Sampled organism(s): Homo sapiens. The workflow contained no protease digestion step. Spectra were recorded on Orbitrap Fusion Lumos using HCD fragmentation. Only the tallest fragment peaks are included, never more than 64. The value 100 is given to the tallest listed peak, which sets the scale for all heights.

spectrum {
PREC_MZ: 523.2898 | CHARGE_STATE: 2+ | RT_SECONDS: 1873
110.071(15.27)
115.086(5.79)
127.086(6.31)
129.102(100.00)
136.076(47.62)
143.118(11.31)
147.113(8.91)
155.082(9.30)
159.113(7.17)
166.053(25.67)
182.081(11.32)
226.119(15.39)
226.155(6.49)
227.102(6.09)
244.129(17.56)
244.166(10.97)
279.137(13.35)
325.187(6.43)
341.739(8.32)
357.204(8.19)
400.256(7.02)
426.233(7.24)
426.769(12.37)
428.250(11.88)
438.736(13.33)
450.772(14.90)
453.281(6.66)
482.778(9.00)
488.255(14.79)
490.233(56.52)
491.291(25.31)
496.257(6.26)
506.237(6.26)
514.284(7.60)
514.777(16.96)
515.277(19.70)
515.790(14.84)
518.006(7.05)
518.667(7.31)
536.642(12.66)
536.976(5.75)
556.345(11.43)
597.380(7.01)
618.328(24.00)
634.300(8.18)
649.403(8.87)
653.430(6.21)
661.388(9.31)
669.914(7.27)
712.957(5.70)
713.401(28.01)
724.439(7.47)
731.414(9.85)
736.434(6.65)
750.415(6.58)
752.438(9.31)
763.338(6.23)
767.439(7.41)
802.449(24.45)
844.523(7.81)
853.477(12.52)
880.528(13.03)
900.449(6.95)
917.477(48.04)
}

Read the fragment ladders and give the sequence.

The precursor sits at m/z 523.2898 with charge 2+, so the neutral mass is 1044.565 Da.

y series (read from the C-terminus; start 19.018, water plus a proton):
y1 166.053: +147.035 = M(+15.99)
y2 279.137: +113.084 = L/I
y4 490.233: +211.096 = a gap that may be N + P (this step gives no order)
y5 618.328: +128.095 = K
y6 731.414: +113.086 = L/I
y7 802.449: +71.035 = A
y8 917.477: +115.028 = D
From the last y ion to the whole peptide (MH+): 128.10 = K

With a proton (1.007) as the starting point, the b ladder from the N-terminus reads:
b2 244.129: +243.122 = a gap that may be D + K, or R + S (this step gives no order)
b4 428.250: +184.121 = a gap that may be A + L/I (this step gives no order)
b5 556.345: +128.095 = K
b7 767.439: +211.094 = a gap that may be N + P (this step gives no order)
b8 880.528: +113.089 = L/I
Remainder from the last b ion to MH+ minus water: 147.03 = M(+15.99)

From these steps alone: KDALK[gap 211.094]LM[Oxidation]. Any L could be I.

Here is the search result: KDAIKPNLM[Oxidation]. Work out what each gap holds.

211.094 = PN (calculated 211.096)
The peptide's calculated mass is 1044.564 Da.

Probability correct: 99%
Ions assigned:
166.053  y1
226.119  b2-H2O
227.102  b2-NH3
244.129  b2
279.137  y2
325.187  PNL internal
400.256  a4
426.233  y4-CH4SO
428.250  b4
453.281  IKPN internal
490.233  y4
491.291  prec-CH4SO++
514.284  prec-H2O++
514.777  prec-NH3++
515.277  prec-NH3++ isotope
556.345  b5
618.328  y5
731.414  y6
750.415  b7-NH3
767.439  b7
802.449  y7
853.477  y8-CH4SO
880.528  b8
900.449  y8-NH3
917.477  y8